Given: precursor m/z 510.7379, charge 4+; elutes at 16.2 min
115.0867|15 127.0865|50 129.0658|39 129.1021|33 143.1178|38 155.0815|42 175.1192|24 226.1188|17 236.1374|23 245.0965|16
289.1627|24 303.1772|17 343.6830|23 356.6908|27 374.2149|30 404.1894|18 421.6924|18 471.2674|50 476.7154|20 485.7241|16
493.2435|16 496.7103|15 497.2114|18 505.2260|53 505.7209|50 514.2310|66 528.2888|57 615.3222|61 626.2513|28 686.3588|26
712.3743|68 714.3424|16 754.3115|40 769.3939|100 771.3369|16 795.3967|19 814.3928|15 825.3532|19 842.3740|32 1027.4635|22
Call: QGDRGEAGAQGPM[+15.9949]GPSGPAGAR
Estimated probability: 0.99
Molecular formula: C80H130N30O31S | Theoretical neutral mass: 2038.9239 Da | Explained intensity: 80% | Bonds covered: 13 of 21 | Protein match: Collagen alpha-1(II) chain (COL2A1, P02458) | Precursor neutral mass: 2038.922 Da
Explained peaks: internal GP-CO = 127.09; internal AG = 129.07; internal GP = 155.08; y1 = 175.12; internal GPA = 226.12; y5²⁺ = 236.14; internal PM[+15.9949] = 245.10; y3 = 303.18; y8²⁺ = 356.69; y4 = 374.21; b9²⁺ = 421.69; y5 = 471.27; b10-H2O²⁺ = 476.72; b10²⁺ = 485.72; b5-NH3 = 497.21; b11-H2O²⁺ = 505.23; b11-NH3²⁺ = 505.72; b5 = 514.23; y6 = 528.29; y7 = 615.32; b6-NH3 = 626.25; y8 = 712.37; b8-NH3 = 754.31; y9 = 769.39; b8 = 771.34; b9-NH3 = 825.35; b9 = 842.37; b11 = 1027.46

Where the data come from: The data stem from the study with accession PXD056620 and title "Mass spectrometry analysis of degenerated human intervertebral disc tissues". Organism of origin: Homo sapiens. FFPE sections lysed in SDS/TEAB, sonicated, S-Trap trypsin digestion, R3 desalting; nanoLC (UltiMate 3000) on Q Exactive HF Orbitrap, DDA, label-free. The sample: material: intervertebral disc; clinical group: degenerative disc disease. Proteolysis was carried out with trypsin. Tandem mass spectra were obtained on Q Exactive HF by means of HCD fragmentation.